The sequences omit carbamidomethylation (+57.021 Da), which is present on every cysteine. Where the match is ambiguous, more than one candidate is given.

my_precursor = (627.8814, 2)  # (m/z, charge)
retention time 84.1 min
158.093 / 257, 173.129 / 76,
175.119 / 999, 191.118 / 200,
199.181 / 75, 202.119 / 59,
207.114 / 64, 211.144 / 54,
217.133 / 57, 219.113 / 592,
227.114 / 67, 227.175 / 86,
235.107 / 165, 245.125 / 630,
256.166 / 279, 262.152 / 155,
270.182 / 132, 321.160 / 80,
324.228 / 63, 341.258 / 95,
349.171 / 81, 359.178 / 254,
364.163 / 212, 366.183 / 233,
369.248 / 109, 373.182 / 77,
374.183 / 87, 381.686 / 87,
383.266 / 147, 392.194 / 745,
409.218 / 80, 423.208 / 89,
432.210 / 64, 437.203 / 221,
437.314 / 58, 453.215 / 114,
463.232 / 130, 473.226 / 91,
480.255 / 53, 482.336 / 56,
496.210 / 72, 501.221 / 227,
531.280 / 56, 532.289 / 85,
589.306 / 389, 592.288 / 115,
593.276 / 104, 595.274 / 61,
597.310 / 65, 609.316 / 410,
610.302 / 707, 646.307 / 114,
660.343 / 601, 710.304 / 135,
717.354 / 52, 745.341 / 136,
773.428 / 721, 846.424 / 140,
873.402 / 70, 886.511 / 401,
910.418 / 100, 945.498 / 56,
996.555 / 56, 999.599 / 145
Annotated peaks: {"y1-NH3": 158.093, "y1": 175.119, "b3": 256.166, "int(GVL)": 270.182, "a4": 341.258, "b4": 369.248, "int(GVLL)": 383.266, "b5": 482.336, "y5": 532.289, "y6": 589.306, "y7": 660.343, "y8": 773.428, "y9": 886.511, "y10": 999.599}
Top candidate: VGVLLLAGGQATR
Posterior probability: 99%
Not ruled out: none
Chemical formula: C55H99N17O16; Share of listed intensity explained: 36%; Bond coverage: 7 of 12; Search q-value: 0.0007; Residues the ladder does not order: V1-V3, G9-T12

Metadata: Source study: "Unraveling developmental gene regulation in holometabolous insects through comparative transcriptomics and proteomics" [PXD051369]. Sample from Bombyx mori. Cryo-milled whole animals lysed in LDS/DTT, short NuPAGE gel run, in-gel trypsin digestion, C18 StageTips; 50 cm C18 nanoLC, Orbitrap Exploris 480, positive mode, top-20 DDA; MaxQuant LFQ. The sample: material: whole animal; time: pupa, day 3 post-pupation; stage: pupa. The digest was prepared with trypsin. Note that the data were acquired on Orbitrap Exploris 480 with HCD fragmentation.